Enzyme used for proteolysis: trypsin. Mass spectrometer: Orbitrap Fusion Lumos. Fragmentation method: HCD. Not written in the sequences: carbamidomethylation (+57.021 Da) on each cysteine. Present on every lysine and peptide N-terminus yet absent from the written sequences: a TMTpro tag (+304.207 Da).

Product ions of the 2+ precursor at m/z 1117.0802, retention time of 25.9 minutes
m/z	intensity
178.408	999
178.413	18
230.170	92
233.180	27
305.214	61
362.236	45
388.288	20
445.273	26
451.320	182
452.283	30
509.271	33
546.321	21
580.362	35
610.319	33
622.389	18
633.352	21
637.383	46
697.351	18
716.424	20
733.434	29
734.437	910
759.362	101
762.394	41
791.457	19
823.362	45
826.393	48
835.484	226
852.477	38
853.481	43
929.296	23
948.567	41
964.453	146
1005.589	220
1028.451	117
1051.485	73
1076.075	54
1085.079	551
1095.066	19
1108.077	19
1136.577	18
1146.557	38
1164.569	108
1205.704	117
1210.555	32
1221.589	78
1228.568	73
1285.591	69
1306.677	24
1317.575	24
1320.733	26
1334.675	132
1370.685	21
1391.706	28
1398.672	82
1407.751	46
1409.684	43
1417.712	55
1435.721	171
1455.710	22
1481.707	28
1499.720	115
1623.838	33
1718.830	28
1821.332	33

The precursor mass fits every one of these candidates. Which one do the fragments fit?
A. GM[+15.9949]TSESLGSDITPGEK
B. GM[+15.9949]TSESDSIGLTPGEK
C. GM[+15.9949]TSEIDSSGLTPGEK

(B)
Count of matched b and y ions: 17 for A, 21 for B and 18 for C.

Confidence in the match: 99%
What each peak is: [(305.214, "intact tag"), (362.236, "b1"), (445.273, "b2-CH4SO"), (451.320, "y1"), (509.271, "b2"), (546.321, "b3-CH4SO"), (580.362, "y2"), (610.319, "b3"), (633.352, "b4-CH4SO"), (637.383, "y3"), (697.351, "b4"), (716.424, "y4-H2O"), (734.437, "y4"), (762.394, "b5-CH4SO"), (826.393, "b5"), (835.484, "y5"), (948.567, "y6"), (964.453, "b7-CH4SO"), (1005.589, "y7"), (1028.451, "b7"), (1051.485, "b8-CH4SO"), (1085.079, "prec-CH4SO(2+)"), (1108.077, "prec-H2O(2+)"), (1164.569, "b9-CH4SO"), (1205.704, "y9"), (1210.555, "b9-H2O"), (1221.589, "b10-CH4SO"), (1228.568, "b9"), (1285.591, "b10"), (1320.733, "y10"), (1334.675, "b11-CH4SO"), (1370.685, "a11"), (1398.672, "b11"), (1407.751, "y11"), (1435.721, "b12-CH4SO"), (1481.707, "b12-H2O"), (1499.720, "b12"), (1623.838, "y13"), (1718.830, "b15-CH4SO")]